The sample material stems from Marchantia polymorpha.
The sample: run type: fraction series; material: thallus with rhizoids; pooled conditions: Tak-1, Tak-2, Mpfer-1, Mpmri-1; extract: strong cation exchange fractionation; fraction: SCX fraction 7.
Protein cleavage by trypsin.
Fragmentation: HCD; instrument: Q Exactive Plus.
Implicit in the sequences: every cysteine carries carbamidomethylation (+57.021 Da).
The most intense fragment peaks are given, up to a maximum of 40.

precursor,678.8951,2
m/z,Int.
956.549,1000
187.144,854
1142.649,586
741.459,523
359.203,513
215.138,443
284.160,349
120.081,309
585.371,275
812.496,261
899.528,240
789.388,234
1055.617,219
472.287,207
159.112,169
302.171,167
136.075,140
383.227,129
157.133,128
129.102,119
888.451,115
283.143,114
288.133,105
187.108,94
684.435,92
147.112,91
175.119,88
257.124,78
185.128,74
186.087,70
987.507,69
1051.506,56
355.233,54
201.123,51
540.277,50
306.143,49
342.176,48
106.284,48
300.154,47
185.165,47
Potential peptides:
#1 TLSVGSAGVLLPSR (confidence 0.99)
Modifications: none | Chemical formula: C59H105N17O19 | Calculated monoisotopic mass: 1355.7773 Da | Intensity explained: 76% | Bonds covered: 11 of 13 | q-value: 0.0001 | Neutral mass: 1355.776 Da
Interpreted peaks: {"y10": 956.549, "a2": 187.144, "y12": 1142.649, "y7": 741.459, "y3": 359.203, "b2": 215.138, "b3-18": 284.160, "y5": 585.371, "y8": 812.496, "y9": 899.528, "y11": 1055.617, "y4": 472.287, "int. SV-28": 159.112, "b3": 302.171, "b4-18": 383.227, "int. SV": 187.108, "y6": 684.435, "y1": 175.119, "int. LS": 201.123, "y3-17": 342.176}